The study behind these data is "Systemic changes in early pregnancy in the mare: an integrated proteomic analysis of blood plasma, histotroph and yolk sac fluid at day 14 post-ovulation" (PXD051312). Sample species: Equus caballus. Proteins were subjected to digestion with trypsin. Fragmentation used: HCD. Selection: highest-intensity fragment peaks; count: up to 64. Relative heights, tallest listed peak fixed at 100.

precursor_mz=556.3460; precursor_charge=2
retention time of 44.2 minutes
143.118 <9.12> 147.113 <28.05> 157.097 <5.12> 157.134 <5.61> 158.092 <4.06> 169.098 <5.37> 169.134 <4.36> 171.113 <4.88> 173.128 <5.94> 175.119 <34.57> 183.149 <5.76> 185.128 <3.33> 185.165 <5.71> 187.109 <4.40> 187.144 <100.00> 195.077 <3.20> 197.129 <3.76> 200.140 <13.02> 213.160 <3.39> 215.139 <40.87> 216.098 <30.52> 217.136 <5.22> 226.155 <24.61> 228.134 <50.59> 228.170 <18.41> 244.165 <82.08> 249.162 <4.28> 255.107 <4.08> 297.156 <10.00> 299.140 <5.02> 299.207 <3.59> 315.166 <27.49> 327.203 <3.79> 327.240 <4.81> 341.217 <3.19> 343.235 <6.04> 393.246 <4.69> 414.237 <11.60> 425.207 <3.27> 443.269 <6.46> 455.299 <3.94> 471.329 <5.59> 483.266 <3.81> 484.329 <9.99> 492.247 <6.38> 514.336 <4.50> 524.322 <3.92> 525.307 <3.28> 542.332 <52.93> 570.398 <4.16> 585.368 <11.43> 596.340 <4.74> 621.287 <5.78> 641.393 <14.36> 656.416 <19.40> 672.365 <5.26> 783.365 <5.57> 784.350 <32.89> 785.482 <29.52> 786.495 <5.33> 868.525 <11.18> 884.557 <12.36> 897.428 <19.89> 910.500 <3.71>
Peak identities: 147.11 = y(1) | 244.17 = y(2) | 343.24 = y(3) | 471.33 = y(4) | 570.40 = y(5) | 785.48 = y(7) | 393.25 = y(7) 2+ | 884.56 = y(8) | 228.13 = b(3) | 327.20 = b(4) | 414.24 = b(5) | 868.53 = b(9) | 226.16 = y(2)-H2O | 341.22 = y(6)-NH3 2+ | 200.14 = a(3) | 299.21 = a(4) | 297.16 = int. VSQ-H2O | 315.17 = int. VSQ | 327.24 = int. VKV | 455.30 = int. QVKV
ID: GGIVSQVKVPK
Confidence: 0.99
Modified residues: none
Explained intensity: 39%
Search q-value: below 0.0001
Species: Equus caballus
Precursor neutral mass: 1110.677 Da
Order not shown by the fragments: G1-I3